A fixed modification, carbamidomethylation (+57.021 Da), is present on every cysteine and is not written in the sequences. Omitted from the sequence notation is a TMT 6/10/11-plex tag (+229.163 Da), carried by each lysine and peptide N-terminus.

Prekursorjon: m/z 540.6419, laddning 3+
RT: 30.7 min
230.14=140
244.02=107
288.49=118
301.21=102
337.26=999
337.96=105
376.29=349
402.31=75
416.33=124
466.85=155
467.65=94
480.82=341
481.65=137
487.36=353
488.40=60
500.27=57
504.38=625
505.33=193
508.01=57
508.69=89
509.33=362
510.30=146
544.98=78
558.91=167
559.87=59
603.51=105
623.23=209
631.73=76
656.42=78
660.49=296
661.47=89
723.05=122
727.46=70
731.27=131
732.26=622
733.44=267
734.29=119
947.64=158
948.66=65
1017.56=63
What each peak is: 376.29 = y1, 504.38 = y2, 603.51 = y3, 660.49 = y4, 947.64 = y7, 487.36 = b2, 337.26 = b4²⁺, 416.33 = b6²⁺, 480.82 = b7²⁺, 1017.56 = b8, 509.33 = b8²⁺, 623.23 = b10²⁺, 656.42 = b4-NH3, 727.46 = b5-NH3, 500.27 = b8-H2O²⁺, 488.40 = b2+i, 505.33 = y2+i, 661.47 = y4+i, 948.66 = y7+i
First choice: TRADASEGVQK
Reliability: 99%
Mods: only the fixed ones | Precursor mass error: -0.3 ppm | Matched intensity: 61% | Cleavages seen: 7 of 10 | Precursor neutral mass: 1618.904 Da | Residues whose order the peaks leave open: T1-R2, A3-D4, A5-S6

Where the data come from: In terms of species, the sample is from Pelagomonas calceolata. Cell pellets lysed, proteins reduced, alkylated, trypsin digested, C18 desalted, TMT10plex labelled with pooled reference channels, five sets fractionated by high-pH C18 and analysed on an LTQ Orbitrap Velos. Sample conditions: strain: CCMP1756; material: cells; medium: Aquil synthetic seawater; mixed conditions: iron replete, deplete and resupply at high and low light, day and night, plus pooled reference; fraction: 4. The peptides result from digestion with trypsin. Run on LTQ Orbitrap Velos, fragmented with CID. Low-resolution MS/MS; allow 0.5 m/z on fragment masses.